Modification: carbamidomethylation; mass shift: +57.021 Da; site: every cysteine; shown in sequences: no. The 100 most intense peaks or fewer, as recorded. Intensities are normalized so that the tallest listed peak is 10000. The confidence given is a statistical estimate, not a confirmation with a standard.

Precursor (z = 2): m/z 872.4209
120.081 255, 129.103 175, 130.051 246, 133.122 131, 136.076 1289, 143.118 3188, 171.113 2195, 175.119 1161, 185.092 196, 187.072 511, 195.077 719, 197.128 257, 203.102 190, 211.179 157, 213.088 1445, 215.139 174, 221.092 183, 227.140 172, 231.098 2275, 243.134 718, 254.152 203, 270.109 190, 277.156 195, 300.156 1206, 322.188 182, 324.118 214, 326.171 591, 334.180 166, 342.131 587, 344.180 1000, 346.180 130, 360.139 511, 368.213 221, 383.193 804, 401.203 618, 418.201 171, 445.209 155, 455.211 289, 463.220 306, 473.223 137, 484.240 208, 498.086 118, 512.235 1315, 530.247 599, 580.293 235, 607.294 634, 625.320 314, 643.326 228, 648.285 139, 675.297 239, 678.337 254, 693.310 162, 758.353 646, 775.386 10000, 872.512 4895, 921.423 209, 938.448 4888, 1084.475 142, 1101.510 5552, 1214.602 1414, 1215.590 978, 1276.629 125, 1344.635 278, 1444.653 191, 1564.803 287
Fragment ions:
ion	m/z
y7	775.386
y9	1101.510
y8	938.448
a2	143.118
int ET	231.098
b2	171.113
int ET-H2O	213.088
y10	1214.602
b5-H2O	512.235
imm Y	136.076
b3	300.156
y1	175.119
int LET	344.180
b4-H2O	383.193
int LE	243.134
y7-NH3	758.353
y5	607.294
b4	401.203
b5	530.247
int LET-H2O	326.171
int ETE-H2O	342.131
int ETE	360.139
b6-H2O	625.320
imm F	120.081
y6	678.337
b6	643.326
y8-NH3	921.423
int IY	277.156
int ET-CO	203.102
y2	322.188
int LE-CO	215.139
int LETE	473.223
Proposed peptides: {"GLETEIYYPAGNNFR": "99%"}
Mods: none
Elemental formula: C79H114N20O25
Precursor mass error: +0.5 ppm
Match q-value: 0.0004
From protein: Extracellular serine-rich protein (SMACR_08770, A0A8S8ZLK9)
Species: Sordaria macrospora
Measured neutral mass: 1742.827 Da
Residues whose order the peaks leave open: G1-L2, G11-N13

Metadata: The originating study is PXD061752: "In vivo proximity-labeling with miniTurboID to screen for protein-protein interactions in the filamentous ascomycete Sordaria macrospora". Organism(s): Sordaria macrospora. Proximity labeling (BioID) with a smaller miniTurboID biotin ligase was tested in the filamentous fungus Sordaria macrospora, using the STRIPAK interactor SCI1 as bait. Strains expressing SCI1-TurboID, SCI1-miniTurboID (complementing a sci1 deletion) or free TurboID (control) were grown in three biological replicates, and biotinylated proteins were enriched and identified by label-free LC-MS. Experimental condition: material: mycelium, biotin affinity-enriched proteins; medium: Biomalt maize medium. Digestion of the proteins employed trypsin. Instrument used: Q Exactive HF. Multiply charged fragments may be listed at their singly charged m/z, since the data were charge-deconvoluted.